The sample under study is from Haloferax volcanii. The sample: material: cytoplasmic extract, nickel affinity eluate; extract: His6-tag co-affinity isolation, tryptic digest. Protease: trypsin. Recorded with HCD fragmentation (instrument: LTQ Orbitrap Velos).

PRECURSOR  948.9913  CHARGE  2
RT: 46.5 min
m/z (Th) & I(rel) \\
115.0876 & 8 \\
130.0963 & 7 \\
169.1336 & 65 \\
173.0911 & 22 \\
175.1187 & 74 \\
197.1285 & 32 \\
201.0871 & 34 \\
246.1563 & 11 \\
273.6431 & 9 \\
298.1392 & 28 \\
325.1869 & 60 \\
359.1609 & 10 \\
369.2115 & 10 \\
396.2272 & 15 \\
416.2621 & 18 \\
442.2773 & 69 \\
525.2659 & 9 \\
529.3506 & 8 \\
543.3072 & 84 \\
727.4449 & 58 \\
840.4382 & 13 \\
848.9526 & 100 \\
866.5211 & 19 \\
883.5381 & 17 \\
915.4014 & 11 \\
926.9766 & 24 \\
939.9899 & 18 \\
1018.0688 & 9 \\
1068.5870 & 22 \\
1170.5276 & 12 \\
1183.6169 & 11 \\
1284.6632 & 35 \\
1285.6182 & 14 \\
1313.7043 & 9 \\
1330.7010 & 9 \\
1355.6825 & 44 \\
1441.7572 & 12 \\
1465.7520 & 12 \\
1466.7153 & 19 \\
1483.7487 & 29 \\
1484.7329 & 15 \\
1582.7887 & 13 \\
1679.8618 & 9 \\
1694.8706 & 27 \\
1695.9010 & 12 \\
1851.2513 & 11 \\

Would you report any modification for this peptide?
No modifications to list.

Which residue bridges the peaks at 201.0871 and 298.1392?
It works out to 97.0521, which fits proline (P) (residue mass 97.0528).

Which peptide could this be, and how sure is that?
AEPVQATDSDRPTIAVAR (very strong)

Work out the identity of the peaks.
y1+ = 175.1187; y2+ = 246.1563; y4+ = 416.2621; y5+ = 529.3506; y7+ = 727.4449; y10++ = 543.3072; y16++ = 848.9526; b2+ = 201.0871; b3+ = 298.1392; b5+ = 525.2659; b11+ = 1170.5276; y8-NH3+ = 866.5211; y10-NH3+ = 1068.5870; y12-NH3+ = 1284.6632; y13-NH3+ = 1355.6825; y14-NH3+ = 1483.7487; y16-NH3+ = 1679.8618; y16-NH3++ = 840.4382; a2+ = 173.0911; parent-H2O++ = 939.9899; PV-CO internal = 169.1336; PV internal = 197.1285; PVQ internal = 325.1869; PVQA internal = 396.2272

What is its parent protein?
Cobyrinate a,c-diamide synthase (cbiA, A0A384L560), residues 231 to 248.